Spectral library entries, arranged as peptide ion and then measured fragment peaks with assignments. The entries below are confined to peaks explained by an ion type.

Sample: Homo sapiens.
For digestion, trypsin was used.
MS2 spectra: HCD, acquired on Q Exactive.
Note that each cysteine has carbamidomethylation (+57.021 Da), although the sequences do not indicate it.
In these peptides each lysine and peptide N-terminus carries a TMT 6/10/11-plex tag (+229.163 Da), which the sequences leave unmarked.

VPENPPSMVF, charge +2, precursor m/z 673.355
(104.053 4) <immonium M>
(120.081 5) <immonium F>
(166.086 5) <y1>
(167.081 3) <PS-18 internal>
(185.092 3) <PS internal>
(230.170 14) <whole tag>
(264.134 26) <PPS-18 internal>
(265.155 3) <y2>
(282.145 14) <PPS internal>
(301.244 10) <a1>
(316.132 3) <PSM internal>
(329.239 31) <b1>
(341.146 6) <PEN internal>
(413.186 7) <PPSM internal>
(512.254 3) <PPSMV internal>
(527.343 2) <a3>
(555.336 19) <b3>
(641.384 10) <a4>
(651.366 2) <b4-18>
(652.352 4) <b4-17>
(669.379 100) <b4>
(677.332 6) <y6>
(932.506 8) <b7-18>
(950.518 9) <b7>
(1053.565 3) <a8>
(1081.560 3) <b8>
Assignment confidence: secure

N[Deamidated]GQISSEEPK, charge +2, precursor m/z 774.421
(230.170 100) <whole tag>
(345.198 22) <b1>
(376.277 16) <y1>
(402.220 13) <b2>
(473.331 100) <y2>
(502.285 35) <a3>
(530.279 72) <b3>
(602.374 14) <y3>
(615.370 20) <a4>
(643.365 28) <b4>
(730.396 24) <b5>
(765.416 15) <precursor-18(2+)>
(765.902 16) <precursor-17(2+)>
(818.448 18) <y5>
(905.481 45) <y6>
(946.473 36) <b7>
(1018.566 13) <y7>
(1047.520 13) <a8>
(1075.516 54) <b8>
(1203.650 13) <y9>
Assignment confidence: secure

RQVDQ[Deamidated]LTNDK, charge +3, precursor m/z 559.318
(230.170 46) <whole tag>
(364.717 100) <b4(2+)>
(376.276 42) <y1>
(429.238 39) <b5(2+)>
(485.781 16) <b6(2+)>
(491.304 15) <y2>
(497.305 10) <b2-17>
(536.305 8) <b7(2+)>
(553.316 7) <precursor-18(3+)>
(553.643 6) <precursor-17(3+)>
(605.347 29) <y3>
(650.840 22) <b9(2+)>
(706.395 28) <y4>
(711.400 13) <b4-17>
(728.427 15) <b4>
(840.443 18) <b5-17>
(857.469 13) <b5>
(948.522 9) <y6>
Assignment confidence: secure